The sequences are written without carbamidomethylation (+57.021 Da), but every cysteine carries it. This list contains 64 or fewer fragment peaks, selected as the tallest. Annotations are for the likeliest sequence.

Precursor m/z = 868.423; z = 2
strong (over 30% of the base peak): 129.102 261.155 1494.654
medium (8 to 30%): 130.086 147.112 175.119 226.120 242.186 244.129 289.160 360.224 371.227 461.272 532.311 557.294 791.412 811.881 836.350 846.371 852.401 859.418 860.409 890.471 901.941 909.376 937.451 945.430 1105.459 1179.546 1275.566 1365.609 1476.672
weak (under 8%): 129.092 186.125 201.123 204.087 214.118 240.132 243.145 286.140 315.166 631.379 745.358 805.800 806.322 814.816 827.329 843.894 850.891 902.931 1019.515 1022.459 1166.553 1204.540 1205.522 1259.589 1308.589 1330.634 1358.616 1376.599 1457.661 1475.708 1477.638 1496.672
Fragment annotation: y1-H2O (129.102); y1-NH3 (130.086); y1 (147.112); int. VN-CO (186.125); int. TV (201.123); int. VN (214.118); b2 (242.186); y2-H2O (243.145); y2-NH3 (244.129); y2 (261.155); int. KEG (315.166); y3 (360.224); b3 (371.227); y4 (461.272); y5 (532.311); b5 (557.294); y6 (631.379); y7 (791.412); y14^2 (811.881); b7 (846.371); p-H2O^2 (859.418); y8 (890.471); b8 (945.430); y9 (1019.515); b9 (1105.459); y10 (1179.546); b10 (1204.540); b11 (1275.566); y11 (1308.589); b12-H2O (1358.616); y12 (1365.609); b12 (1376.599); b13-H2O (1457.661); b13 (1475.708); y13-H2O (1476.672); y13-NH3 (1477.638); y13 (1494.654)
Call: LKEGECEVCVATVNK
Confidence: 0.99
Alternatives: none
PTMs: only the fixed ones
Chemical formula: C71H122N20O26S2
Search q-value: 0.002
Species: Nasonia vitripennis

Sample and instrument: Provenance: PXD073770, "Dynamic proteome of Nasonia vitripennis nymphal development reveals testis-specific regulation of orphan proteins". The sample was obtained from Nasonia vitripennis. The proteins underwent trypsin digestion. Acquisition instrument: Q Exactive HF.